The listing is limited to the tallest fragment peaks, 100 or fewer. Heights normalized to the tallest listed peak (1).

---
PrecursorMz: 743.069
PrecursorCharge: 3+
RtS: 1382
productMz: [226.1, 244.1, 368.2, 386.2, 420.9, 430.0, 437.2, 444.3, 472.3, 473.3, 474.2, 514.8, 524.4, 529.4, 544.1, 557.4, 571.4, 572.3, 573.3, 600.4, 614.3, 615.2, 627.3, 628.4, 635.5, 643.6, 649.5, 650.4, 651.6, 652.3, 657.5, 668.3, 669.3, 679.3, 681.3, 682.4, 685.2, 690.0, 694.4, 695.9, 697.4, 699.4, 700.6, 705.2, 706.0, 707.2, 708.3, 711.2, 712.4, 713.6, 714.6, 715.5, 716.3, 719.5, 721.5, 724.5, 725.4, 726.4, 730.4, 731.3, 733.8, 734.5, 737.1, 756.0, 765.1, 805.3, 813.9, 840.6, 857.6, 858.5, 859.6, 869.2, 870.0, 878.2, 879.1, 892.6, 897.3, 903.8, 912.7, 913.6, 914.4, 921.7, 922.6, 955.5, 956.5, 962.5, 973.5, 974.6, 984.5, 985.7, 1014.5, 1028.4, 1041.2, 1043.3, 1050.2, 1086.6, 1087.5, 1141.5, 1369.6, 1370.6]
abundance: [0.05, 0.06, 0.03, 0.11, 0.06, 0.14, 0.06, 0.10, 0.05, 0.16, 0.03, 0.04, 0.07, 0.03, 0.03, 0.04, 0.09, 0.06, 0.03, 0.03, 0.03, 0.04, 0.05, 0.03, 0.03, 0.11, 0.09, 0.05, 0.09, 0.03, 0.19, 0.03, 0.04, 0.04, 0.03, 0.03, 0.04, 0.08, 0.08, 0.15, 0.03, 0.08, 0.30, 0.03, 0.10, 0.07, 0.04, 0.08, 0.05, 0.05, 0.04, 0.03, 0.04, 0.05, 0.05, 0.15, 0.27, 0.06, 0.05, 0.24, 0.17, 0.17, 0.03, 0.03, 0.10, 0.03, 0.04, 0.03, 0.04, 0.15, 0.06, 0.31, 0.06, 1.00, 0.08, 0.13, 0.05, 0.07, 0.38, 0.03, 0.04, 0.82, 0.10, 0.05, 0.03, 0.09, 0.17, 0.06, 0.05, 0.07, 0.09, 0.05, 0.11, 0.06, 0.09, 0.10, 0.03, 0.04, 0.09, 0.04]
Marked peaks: 444.3: y4, 700.6: y6, 858.5: y8, 430.0: y8(2+), 973.5: y9, 1086.6: y10, 600.4: y11(2+), 721.5: y13(2+), 765.1: y14(2+), 878.2: y16(2+), 921.7: y17(2+), 985.7: y18(2+), 695.9: y19(3+), 386.2: b4, 473.3: b5, 699.4: b7, 914.4: b9, 1028.4: b10, 514.8: b10(2+), 1141.5: b11, 571.4: b11(2+), 1369.6: b13, 892.6: b17(2+), 984.5: b19(2+), 1041.2: b20(2+), 840.6: y8-H2O, 955.5: y9-H2O, 869.2: y16-H2O(2+), 912.7: y17-H2O(2+), 368.2: b4-H2O, 897.3: b9-NH3, 657.5: y12(2+) or y18(3+), 474.2: b5 M+1, 859.6: y8 M+1, 974.6: y9 M+1, 1087.5: y10 M+1, 1370.6: b13 M+1
Match: AADKSPESQNLIDGTKKPSLK (almost certain)
Chemical formula: C95H163N27O34; Bond coverage: 15 of 20; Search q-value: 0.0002; Neutral mass: 2226.185 Da

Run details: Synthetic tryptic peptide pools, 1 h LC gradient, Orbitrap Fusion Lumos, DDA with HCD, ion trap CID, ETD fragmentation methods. The sample: run type: standard; material: synthetic tryptic peptide pool. Method used for fragmentation: CID. The fragment scans are low resolution (about ±0.5 m/z). The peptides are synthetic standards.